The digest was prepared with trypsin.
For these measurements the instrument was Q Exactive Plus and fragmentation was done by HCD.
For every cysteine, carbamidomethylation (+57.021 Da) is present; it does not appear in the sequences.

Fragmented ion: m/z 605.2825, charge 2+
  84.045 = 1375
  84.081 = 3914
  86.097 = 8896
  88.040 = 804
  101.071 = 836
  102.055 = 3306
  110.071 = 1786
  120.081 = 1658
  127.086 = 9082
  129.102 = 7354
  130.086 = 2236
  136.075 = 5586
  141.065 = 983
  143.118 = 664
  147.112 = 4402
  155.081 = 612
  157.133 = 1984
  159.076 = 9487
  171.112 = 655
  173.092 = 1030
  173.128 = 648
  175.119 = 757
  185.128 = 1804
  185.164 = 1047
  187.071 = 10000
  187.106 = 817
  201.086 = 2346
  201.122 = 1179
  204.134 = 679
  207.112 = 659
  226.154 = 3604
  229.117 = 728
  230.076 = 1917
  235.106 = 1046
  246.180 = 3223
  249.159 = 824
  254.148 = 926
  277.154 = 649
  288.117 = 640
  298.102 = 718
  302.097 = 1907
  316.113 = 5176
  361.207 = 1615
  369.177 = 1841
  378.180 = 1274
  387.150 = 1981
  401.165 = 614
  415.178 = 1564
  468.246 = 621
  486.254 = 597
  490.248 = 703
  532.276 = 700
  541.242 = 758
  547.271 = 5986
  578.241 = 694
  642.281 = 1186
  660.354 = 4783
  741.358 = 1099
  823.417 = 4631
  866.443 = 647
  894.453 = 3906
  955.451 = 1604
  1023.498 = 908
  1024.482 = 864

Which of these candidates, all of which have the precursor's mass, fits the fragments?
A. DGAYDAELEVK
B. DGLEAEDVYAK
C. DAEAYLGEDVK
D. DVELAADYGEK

Answer: C

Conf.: near certain, 99%
Peak identities:
  187.071 b2
  159.076 a2
  86.097 L/I immonium
  129.102 y1-H2O
  547.271 y5
  136.075 Y immonium
  316.113 b3
  660.354 y6
  823.417 y7
  147.112 y1
  84.081 K-NH3 immonium
  894.453 y8
  102.055 E immonium
  246.180 y2
  201.086 int(AE)
  130.086 y1-NH3
  387.150 b4
  302.097 int(GED)
  361.207 y3
  415.178 int(LGED)
  84.045 E-H2O immonium
  235.106 int(AY)
  173.092 int(AE-CO)
  1023.498 y9
  249.159 int(YL-CO)
  88.040 a1
  298.102 b3-H2O
  490.248 y4
  143.118 int(LG-CO)
  207.112 int(AY-CO)
  171.112 int(LG)
  277.154 int(YL)
  288.117 a3
  401.165 int(GEDV)